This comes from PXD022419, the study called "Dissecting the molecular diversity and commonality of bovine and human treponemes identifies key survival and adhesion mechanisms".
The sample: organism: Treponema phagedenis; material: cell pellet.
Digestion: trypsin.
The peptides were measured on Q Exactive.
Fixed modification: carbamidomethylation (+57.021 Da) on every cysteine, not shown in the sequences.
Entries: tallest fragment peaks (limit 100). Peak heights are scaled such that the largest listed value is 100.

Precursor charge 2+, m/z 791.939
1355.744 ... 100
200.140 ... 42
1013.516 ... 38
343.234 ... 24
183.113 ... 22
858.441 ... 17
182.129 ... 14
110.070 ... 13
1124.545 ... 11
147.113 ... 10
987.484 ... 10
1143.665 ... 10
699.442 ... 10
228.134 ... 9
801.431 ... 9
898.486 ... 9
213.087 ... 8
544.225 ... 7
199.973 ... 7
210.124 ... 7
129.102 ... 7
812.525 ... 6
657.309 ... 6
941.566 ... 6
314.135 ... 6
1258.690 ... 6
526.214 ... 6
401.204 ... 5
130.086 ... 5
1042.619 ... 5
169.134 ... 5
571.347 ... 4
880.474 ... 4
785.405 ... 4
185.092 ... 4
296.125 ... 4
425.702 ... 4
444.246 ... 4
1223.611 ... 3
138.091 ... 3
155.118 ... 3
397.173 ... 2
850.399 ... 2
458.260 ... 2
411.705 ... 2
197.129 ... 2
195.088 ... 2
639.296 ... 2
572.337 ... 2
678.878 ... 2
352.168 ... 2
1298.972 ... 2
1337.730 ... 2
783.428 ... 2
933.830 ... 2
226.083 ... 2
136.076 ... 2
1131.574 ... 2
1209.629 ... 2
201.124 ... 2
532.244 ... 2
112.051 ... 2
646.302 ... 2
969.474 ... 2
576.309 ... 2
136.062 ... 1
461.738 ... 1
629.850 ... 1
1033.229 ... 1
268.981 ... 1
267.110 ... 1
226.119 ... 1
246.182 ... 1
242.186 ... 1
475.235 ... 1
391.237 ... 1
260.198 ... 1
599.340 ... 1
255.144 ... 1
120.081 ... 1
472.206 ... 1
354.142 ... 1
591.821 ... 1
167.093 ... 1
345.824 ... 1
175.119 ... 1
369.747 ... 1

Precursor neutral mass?
The expression (m/z − 1.00728) × 2 evaluates to 1581.863 Da.

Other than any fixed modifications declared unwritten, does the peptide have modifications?
None to report.

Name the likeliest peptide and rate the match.
QVPDTTEIKLDPVK (0.99)

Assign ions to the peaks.
y1-H2O (129.102), y1-NH3 (130.086), y1 (147.113), internal-VP-CO (169.134), internal-PD-CO (185.092), internal-VP (197.129), a2 (200.140), b2-H2O (210.124), internal-PD (213.087), b2 (228.134), internal-IK (242.186), y2 (246.182), internal-PDT-H2O (296.125), internal-PDT (314.135), y3 (343.234), y4 (458.260), internal-PDTTE (544.225), y5 (571.347), y10++ (572.337), y11++ (629.850), internal-PDTTEI (657.309), y6 (699.442), p-NH3++ (783.428), y7 (812.525), y8 (941.566), y9 (1042.619), y10 (1143.665), b11-NH3 (1223.611), y11 (1258.690), y12-H2O (1337.730), y12 (1355.744)

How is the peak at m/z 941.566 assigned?
The peak at m/z 941.566 is the ion y8, which here means the last 8 residues (EIKLDPVK), charge 1+.

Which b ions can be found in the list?
b2.

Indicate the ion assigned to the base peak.
m/z 1355.744 is labelled y12, which refers to the last 12 residues (PDTTEIKLDPVK), charge 1+.

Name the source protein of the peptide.
Electron transfer flavoprotein subunit beta (etfB, A0A0B7GYW9, Treponema phagedenis), residues 9 to 22.